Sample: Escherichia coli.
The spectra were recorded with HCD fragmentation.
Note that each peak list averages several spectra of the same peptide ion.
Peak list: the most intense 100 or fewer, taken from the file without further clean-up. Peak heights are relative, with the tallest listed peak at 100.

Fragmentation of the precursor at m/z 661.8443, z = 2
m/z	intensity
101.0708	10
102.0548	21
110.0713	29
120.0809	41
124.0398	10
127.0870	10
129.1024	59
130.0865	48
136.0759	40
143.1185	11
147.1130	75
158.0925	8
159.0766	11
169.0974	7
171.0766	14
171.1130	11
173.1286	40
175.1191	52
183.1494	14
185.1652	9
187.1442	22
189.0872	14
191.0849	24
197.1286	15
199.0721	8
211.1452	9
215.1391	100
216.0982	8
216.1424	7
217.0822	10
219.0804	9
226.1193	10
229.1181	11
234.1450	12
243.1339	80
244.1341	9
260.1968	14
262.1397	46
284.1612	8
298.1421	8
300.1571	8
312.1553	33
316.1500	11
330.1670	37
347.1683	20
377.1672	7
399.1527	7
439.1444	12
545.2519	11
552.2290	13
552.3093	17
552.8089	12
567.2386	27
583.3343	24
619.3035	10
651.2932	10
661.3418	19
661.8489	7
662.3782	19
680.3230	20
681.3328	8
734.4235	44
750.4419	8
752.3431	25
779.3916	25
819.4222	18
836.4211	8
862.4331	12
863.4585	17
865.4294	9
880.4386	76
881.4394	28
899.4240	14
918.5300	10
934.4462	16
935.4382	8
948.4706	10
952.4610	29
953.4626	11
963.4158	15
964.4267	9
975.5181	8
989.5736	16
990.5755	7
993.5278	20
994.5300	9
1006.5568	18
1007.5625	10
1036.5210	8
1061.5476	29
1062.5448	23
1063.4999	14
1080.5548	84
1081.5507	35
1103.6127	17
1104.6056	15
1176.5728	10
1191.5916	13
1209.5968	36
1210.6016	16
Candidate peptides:
1. LESITVLPADDK + a sodium ion in place of a proton (+21.982 Da) (site open) - 99%
Source protein: Valine--tRNA ligase (valS, P07118)
Organism: Escherichia coli
Annotation:
* 147.1130 = y1
* 262.1397 = y2
* 399.1527 = y3
* 567.2386 = y5
* 680.3230 = y6
* 779.3916 = y7
* 880.4386 = y8
* 993.5278 = y9
* 1080.5548 = y10
* 1209.5968 = y11
* 243.1339 = b2
* 330.1670 = b3
* 1061.5476 = b10
* 1176.5728 = b11
* 129.1024 = y1-H2O
* 130.0865 = y1-NH3
* 244.1341 = y2-H2O
* 862.4331 = y8-H2O
* 975.5181 = y9-H2O
* 1191.5916 = y11-H2O
* 312.1553 = b3-H2O
* 215.1391 = a2
* 661.8489 = prec^2
* 169.0974 = int PA
* 183.1494 = int LP-CO
* 189.0872 = int ES-CO
* 199.0721 = int ES-H2O
* 211.1452 = int LP
* 217.0822 = int ES
* 102.0548 = imm. E
* 216.1424 = a2 isotope
* 681.3328 = y6 isotope
* 881.4394 = y8 isotope
* 994.5300 = y9 isotope
* 1062.5448 = b10 isotope
* 1081.5507 = y10 isotope
* 1210.6016 = y11 isotope